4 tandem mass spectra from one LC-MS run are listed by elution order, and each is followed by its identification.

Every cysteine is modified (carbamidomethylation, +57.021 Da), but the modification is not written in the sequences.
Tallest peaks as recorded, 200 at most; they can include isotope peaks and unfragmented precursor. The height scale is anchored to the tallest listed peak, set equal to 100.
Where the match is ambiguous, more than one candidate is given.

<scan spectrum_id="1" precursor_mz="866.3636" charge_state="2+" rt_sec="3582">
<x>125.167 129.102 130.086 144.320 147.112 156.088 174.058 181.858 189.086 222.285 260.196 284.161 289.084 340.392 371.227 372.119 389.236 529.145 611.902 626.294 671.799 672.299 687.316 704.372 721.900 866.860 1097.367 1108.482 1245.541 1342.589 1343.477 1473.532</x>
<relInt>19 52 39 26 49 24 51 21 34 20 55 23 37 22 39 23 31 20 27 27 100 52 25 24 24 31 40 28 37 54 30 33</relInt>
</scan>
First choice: [+42.0106]-MDTPHDCESVEEIK [0.99]
Error: -0.1 ppm
Bonds covered: 8 of 13
Observed mass: 1730.713 Da
Assigned peaks:
y1	147.112
y2	260.196
y3	389.236
y9	1108.482
y10	1245.541
y11	1342.589
y11(2+)	671.799
b1	174.058
b2	289.084
b11	1343.477
y1-18	129.102
y1-17	130.086
y3-18	371.227
b3-18	372.119
b9-18	1097.367
y11(2+) 13C	672.299

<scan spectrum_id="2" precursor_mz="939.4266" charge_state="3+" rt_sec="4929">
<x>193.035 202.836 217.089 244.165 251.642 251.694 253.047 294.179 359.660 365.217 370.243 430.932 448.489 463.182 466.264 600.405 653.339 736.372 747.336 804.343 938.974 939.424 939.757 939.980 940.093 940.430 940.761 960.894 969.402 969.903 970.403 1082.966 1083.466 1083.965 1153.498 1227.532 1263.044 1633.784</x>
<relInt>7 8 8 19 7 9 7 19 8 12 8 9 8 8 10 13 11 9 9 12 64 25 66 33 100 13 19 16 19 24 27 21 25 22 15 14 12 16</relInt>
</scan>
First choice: EACREAYNQVRDDNTDINWTAFK [0.90]
Error: -1.4 ppm
Bonds covered: 6 of 22
Observed mass: 2815.258 Da
Assigned peaks:
y2	294.179
y3	365.217
y4	466.264
b13(2+)	804.343
b16(2+)	969.402
b18(2+)	1082.966
b16-17(2+)	960.894
prec(3+)	939.424
prec(3+) 13C	939.757
prec(3+) 13C2	940.093
prec(3+) 13C3	940.430
b16(2+) 13C	969.903
b16(2+) 13C2	970.403
b18(2+) 13C	1083.466
b18(2+) 13C2	1083.965

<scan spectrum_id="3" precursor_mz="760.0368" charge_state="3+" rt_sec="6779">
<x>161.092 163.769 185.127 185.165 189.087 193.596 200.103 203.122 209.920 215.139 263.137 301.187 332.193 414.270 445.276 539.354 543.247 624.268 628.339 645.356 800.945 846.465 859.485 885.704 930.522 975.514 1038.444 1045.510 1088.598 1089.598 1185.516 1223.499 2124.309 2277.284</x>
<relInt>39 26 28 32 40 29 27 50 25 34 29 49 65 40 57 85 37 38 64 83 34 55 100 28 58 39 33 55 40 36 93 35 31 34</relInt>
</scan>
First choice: TSPSSRDYSGFYATIAELQGK [0.90]
Error: -1.2 ppm
Bonds covered: 8 of 20
Observed mass: 2277.089 Da
Assigned peaks:
y3	332.193
y4	445.276
y6	645.356
y8	859.485
y9	930.522
y19(2+)	1045.510
b2	189.087
b10	1038.444
b11	1185.516
a2	161.092
internal-IA	185.127
internal-TI	215.139
internal-PSSRD	543.247

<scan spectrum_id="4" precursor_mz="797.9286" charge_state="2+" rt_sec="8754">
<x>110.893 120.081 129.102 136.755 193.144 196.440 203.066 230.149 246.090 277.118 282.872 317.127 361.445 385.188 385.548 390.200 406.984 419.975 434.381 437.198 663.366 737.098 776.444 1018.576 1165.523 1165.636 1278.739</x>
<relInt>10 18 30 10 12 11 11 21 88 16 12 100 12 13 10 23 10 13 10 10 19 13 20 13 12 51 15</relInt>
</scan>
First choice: MNAIFEIIAASVTKS [0.90]
Error: -0.6 ppm
Bonds covered: 6 of 14
Observed mass: 1593.843 Da
Assigned peaks:
y7	663.366
y8	776.444
y10	1018.576
y11	1165.636
b2	246.090
b3	317.127
internal-TK	230.149
internal-FE	277.118
internal-IFE	390.200
imm. F	120.081

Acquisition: The sample was prepared from Sparus aurata. The sample: material: skin mucus; treatment: hypoxia. For digestion, trypsin was used. Analysis was carried out on Q Exactive.